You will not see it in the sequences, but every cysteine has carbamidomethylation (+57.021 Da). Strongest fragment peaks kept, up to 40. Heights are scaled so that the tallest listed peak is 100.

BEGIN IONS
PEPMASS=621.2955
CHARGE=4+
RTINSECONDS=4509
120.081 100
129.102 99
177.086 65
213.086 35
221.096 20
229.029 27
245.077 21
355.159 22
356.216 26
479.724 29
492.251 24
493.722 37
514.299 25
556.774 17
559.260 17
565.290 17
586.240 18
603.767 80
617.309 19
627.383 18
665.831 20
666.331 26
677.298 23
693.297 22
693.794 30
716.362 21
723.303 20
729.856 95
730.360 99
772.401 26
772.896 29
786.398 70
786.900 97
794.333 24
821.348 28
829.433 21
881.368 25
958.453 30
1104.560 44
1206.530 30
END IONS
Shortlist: no peptide assigned
Observed mass: 2481.153 Da

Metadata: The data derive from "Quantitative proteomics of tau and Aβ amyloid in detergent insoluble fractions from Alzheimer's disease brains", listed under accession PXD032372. The sample was taken from Homo sapiens. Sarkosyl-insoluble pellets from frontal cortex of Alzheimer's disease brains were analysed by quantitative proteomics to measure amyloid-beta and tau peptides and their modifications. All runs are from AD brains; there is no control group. Proteins were proteolysed with Lys-N. Fragmentation was carried out by HCD, with Orbitrap Eclipse as the instrument.